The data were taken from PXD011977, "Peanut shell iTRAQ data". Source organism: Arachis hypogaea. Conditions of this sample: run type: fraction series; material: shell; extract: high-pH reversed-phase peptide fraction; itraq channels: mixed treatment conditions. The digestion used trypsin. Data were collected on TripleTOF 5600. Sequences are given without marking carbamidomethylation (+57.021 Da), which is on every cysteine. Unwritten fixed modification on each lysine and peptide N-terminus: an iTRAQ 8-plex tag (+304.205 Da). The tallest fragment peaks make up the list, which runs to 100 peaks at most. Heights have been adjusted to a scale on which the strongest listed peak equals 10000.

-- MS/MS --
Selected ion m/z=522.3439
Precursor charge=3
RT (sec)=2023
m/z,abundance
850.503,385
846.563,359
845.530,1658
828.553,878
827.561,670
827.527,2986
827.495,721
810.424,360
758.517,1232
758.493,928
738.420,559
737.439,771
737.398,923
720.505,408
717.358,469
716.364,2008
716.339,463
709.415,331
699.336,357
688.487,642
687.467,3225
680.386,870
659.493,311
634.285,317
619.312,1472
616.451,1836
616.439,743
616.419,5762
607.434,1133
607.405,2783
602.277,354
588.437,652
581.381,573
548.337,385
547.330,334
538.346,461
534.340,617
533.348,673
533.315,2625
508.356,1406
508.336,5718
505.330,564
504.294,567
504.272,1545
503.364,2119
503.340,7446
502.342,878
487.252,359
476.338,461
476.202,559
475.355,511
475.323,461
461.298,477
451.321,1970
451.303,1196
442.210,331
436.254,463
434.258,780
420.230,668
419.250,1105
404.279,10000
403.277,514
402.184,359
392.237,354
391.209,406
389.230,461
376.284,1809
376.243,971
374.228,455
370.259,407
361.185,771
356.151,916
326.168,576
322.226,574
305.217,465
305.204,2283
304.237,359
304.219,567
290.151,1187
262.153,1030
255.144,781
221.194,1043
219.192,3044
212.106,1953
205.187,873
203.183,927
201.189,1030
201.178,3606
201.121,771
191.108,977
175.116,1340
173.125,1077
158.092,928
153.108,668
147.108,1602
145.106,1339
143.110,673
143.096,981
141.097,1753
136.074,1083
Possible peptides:
1. VVLAASIVGK (very high, 99%)
Mods: only the fixed ones
Formula: C58[13C]14H129N17[15N]2O18
Precursor mass error: -4.8 ppm
Explained intensity: 34%
Bonds covered: 9 of 9
Residues whose order the peaks leave open: none
Fragment ions: 376.284 is a1+, 404.279 is b1+, 451.321 is y1+, 475.355 is a2+, 503.340 is b2+, 508.336 is y2+, 581.381 is y9++, 588.437 is a3+, 607.405 is y3+, 616.439 is b3+, 687.467 is b4+, 720.505 is y4+, 758.517 is b5+, 827.527 is b6-H2O+, 845.530 is b6+